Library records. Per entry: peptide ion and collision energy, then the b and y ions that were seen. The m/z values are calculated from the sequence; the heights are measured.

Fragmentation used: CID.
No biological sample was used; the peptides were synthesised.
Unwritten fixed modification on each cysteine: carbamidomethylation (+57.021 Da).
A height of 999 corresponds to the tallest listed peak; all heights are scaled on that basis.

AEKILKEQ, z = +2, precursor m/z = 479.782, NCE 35
147.0764	12	y1+
201.0870	155	b2+
221.6366	24	b4++
259.1526	24	y4++
276.1190	83	y2+
329.1819	250	b3+
379.7422	975	y6++
404.2140	488	y3+
406.7475	59	b7++
442.2660	571	b4+
444.2635	262	y7++
517.2980	999	y4+
555.3501	250	b5+
630.3821	488	y5+
683.4450	71	b6+
758.4771	333	y6+
812.4876	166	b7+

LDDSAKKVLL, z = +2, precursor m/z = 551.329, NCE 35
229.1183	138	b2+
245.1860	138	y2+
336.2444	34	y6++
344.2544	138	y3+
379.7058	172	b7++
429.2400	172	b8++
431.1772	34	b4+
437.2738	999	y8++
472.3493	551	y4+
485.7820	930	b9++
494.7873	620	y9++
502.2144	69	b5+
600.4443	103	y5+
671.4814	69	y6+
758.5134	172	y7+
857.4727	310	b8+
873.5404	138	y8+
970.5568	69	b9+

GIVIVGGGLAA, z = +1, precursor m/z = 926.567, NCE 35
383.2653	10	b4+
445.2405	30	y6+
482.3337	40	b5+
539.3552	20	b6+
544.3090	50	y7+
596.3766	40	b7+
653.3981	170	b8+
657.3930	40	y8+
756.4614	20	y9+
766.4822	729	b9+
837.5193	999	b10+

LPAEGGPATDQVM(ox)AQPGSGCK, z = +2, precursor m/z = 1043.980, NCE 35
364.1649	40	y3+
411.2238	40	b4+
451.1969	30	y4+
468.2453	10	b5+
508.2184	40	y5+
525.2667	30	b6+
605.2712	999	y6+
693.3566	30	b8+
733.3298	50	y7+
781.8505	60	y15++
794.4043	20	b9+
804.3669	130	y8+
810.3613	30	y16++
838.8720	60	y17++
903.3932	40	y18++
909.4312	200	b10+
938.9118	40	y19++
951.4023	200	y9+
987.4382	150	y20++
1050.4707	10	y10+
1136.5582	130	b12+
1178.5293	190	y11+
1283.5936	50	b13+
1293.5562	160	y12+
1354.6307	90	b14+
1394.6039	120	y13+
1465.6410	100	y14+
1482.6893	579	b15+
1562.6937	140	y15+
1619.7152	60	y16+
1636.7635	20	b17+
1676.7367	100	y17+
1723.7955	30	b18+
1876.8164	20	y19+

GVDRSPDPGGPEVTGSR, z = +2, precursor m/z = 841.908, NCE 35
428.2252	10	b4+
519.2885	20	y5+
706.3499	110	y14++
727.3369	849	b7+
824.3897	40	b8+
938.4326	30	b10+
956.4796	999	y10+
1164.5280	20	b12+
1168.5593	20	y12+
1255.5913	10	y13+

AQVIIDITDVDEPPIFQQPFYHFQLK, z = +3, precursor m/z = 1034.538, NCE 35
299.1714	40	b3+
412.2554	95	b4+
525.3395	95	b5+
540.2873	122	y8++
604.3166	27	y9++
640.3665	67	b6+
668.3458	27	y10++
672.3828	54	y5+
741.8801	27	y11++
753.4505	122	b7+
798.4221	13	y12++
835.4461	54	y6+
854.4982	81	b8+
895.4749	716	y14++
959.9962	54	y15++
969.5251	81	b9+
1017.5096	378	y16++
1067.0438	27	y17++
1068.5935	230	b10+
1079.5673	67	y8+
1124.5573	297	y18++
1175.0812	40	y19++
1183.6205	54	b11+
1231.6232	189	y20++
1289.1366	999	y21++
1312.6631	175	b12+
1345.6787	823	y22++
1402.2207	567	y23++
1409.7158	27	b13+
1619.8527	27	b15+

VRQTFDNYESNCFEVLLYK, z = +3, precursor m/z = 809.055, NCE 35
243.1452	10	b4++
256.1768	20	b2+
268.6758	10	y4++
310.1761	387	y2+
374.1928	31	b6++
384.2354	41	b3+
423.2602	479	y3+
431.2143	41	b7++
456.2655	82	y7++
485.2831	61	b4+
512.7460	245	b8++
536.3442	683	y4+
577.2673	459	b9++
593.3022	194	y9++
620.7833	275	b10++
632.3515	163	b5+
635.4127	357	y5+
636.8183	336	y10++
677.8047	367	b11++
701.3396	235	y11++
747.3784	316	b6+
757.8201	673	b12++
764.4553	500	y6+
782.8712	306	y12++
831.3543	133	b13++
839.8927	82	y13++
861.4213	235	b7+
895.8755	428	b14++
897.4062	122	y14++
911.5237	754	y7+
945.4098	632	b15++
970.9404	122	y15++
1001.9518	795	b16++
1021.4642	71	y16++
1024.4846	316	b8+
1058.4939	999	b17++
1071.5543	326	y8+
1085.4935	82	y17++
1140.0255	632	b18++
1153.5272	367	b9+
1163.5441	20	y18++
1185.5973	326	y9+
1240.5593	102	b10+
1272.6293	540	y10+
1354.6022	61	b11+
1401.6719	122	y11+

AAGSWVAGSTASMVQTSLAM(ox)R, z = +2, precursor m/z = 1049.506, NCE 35
322.1544	16	y2+
393.1915	127	y3+
473.2143	48	b5+
506.2755	143	y4+
570.2810	32	y10++
572.2827	111	b6+
593.3076	238	y5+
643.3198	174	b7+
656.3234	32	y12++
694.3552	460	y6+
699.8394	32	y13++
700.3413	111	b8+
728.3502	32	y14++
763.8687	32	y15++
787.3734	127	b9+
813.4029	95	y16++
822.4138	904	y7+
888.4210	159	b10+
906.4426	127	y17++
921.4822	729	y8+
949.9586	111	y18++
959.4581	174	b11+
978.4693	127	y19++
1013.9879	222	y20++
1052.5227	32	y9+
1139.5547	936	y10+
1177.5306	143	b13+
1210.5918	507	y11+
1276.5990	349	b14+
1311.6395	491	y12+
1398.6715	333	y13+
1404.6576	285	b15+
1455.6930	999	y14+
1505.7053	159	b16+
1526.7301	904	y15+
1592.7373	127	b17+
1625.7986	222	y16+
1705.8214	111	b18+
1776.8585	32	b19+
1923.8939	79	b20+

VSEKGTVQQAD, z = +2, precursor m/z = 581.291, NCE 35
187.1077	20	b2+
205.0819	70	y2+
316.1503	60	b3+
333.1405	100	y3+
415.2243	50	b8++
423.7194	50	y8++
444.2453	140	b4+
461.1991	220	y4+
479.2536	310	b9++
488.2407	60	y9++
501.2667	210	b5+
514.7722	999	b10++
531.7567	60	y10++
560.2675	60	y5+
602.3144	110	b6+
661.3151	20	y6+
701.3828	430	b7+
718.3366	90	y7+
829.4414	370	b8+
846.4316	50	y8+
957.5000	250	b9+
975.4742	70	y9+
1062.5062	20	y10+

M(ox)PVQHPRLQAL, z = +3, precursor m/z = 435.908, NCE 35
132.1019	67	y1+
203.1390	83	y2+
305.1443	100	b5++
349.2214	216	y6++
417.7509	83	y7++
472.2224	67	b4+
481.7802	33	y8++
488.2633	17	b8++
531.3143	200	y9++
552.2925	200	b9++
579.8408	450	y10++
587.8111	999	b10++
609.2814	83	b5+
697.4355	117	y6+

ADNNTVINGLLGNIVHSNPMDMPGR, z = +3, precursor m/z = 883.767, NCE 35
460.2337	166	y4+
762.8560	250	y14++
803.3539	83	y7+
866.9525	416	b17++
904.4507	166	y17++
961.4722	500	y18++
1018.0142	999	y19++
1067.5485	500	y20++
1118.0723	166	y21++

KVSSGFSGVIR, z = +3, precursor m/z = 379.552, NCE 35
175.1190	46	y1+
222.6501	93	y4++
266.1661	558	y5++
288.2030	372	y2+
303.6659	116	b6++
339.7003	23	y6++
347.1819	395	b7++
368.2110	999	y7++
387.2714	186	y3+
402.2347	116	b4+
411.7271	70	y8++
425.2269	279	b9++
444.2929	465	y4+
459.2562	163	b5+
481.7689	23	b10++
531.3250	279	y5+
606.3246	325	b6+
693.3566	70	b7+
750.3781	46	b8+

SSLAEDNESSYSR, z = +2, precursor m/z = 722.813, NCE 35
262.1510	255	y2+
288.1554	176	b3+
359.1925	215	b4+
364.6641	98	y6++
421.6856	39	y7++
425.2143	372	y3+
479.1991	78	y8++
488.2351	235	b5+
512.2463	646	y4+
543.7203	98	y9++
579.2389	313	y10++
599.2784	705	y5+
603.2620	78	b6+
679.2969	588	y12++
717.3050	39	b7+
728.3210	98	y6+
842.3639	274	y7+
846.3476	235	b8+
933.3796	176	b9+
957.3908	999	y8+
1020.4116	176	b10+
1086.4335	920	y9+
1157.4706	588	y10+
1183.4750	98	b11+
1270.5546	98	y11+